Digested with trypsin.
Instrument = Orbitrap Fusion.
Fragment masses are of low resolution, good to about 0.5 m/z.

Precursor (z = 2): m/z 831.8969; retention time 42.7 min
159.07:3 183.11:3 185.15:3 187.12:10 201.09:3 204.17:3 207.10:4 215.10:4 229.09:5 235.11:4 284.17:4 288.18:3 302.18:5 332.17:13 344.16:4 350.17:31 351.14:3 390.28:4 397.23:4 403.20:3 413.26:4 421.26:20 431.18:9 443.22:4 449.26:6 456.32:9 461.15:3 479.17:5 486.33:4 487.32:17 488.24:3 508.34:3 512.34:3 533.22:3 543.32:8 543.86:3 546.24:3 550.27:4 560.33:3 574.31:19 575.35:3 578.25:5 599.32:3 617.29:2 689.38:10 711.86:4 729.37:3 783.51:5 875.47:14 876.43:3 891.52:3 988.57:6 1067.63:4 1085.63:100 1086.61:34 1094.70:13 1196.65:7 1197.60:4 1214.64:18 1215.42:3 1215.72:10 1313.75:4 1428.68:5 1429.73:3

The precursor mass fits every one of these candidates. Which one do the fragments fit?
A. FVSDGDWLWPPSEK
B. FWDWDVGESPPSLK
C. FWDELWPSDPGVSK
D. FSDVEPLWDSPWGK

FSDVEPLWDSPWGK (D). Matched b and y ions by option: 2 for A, 2 for B, 10 for C and 16 for D.

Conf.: 99%
Fragment ions: imm W = 159.07 | y2-NH3+ = 187.12 | y2+ = 204.17 | a2+ = 207.10 | b2+ = 235.11 | b3-H2O+ = 332.17 | b3+ = 350.17 | b3+ M+1 = 351.14 | y3+ = 390.28 | a4+ = 421.26 | b4-H2O+ = 431.18 | b4+ = 449.26 | y4+ = 487.32 | y4+ M+1 = 488.24 | y9++ = 543.32 | a5+ = 550.27 | b5-H2O+ = 560.33 | y5+ = 574.31 | y5+ M+1 = 575.35 | b5+ = 578.25 | y6+ = 689.38 | y7+ = 875.47 | y7+ M+1 = 876.43 | y8+ = 988.57 | y9-H2O+ = 1067.63 | y9+ = 1085.63 | y9+ M+1 = 1086.61 | y10-H2O+ = 1196.65 | y10+ = 1214.64 | y11+ = 1313.75 | y12+ = 1428.68 | y12+ M+1 = 1429.73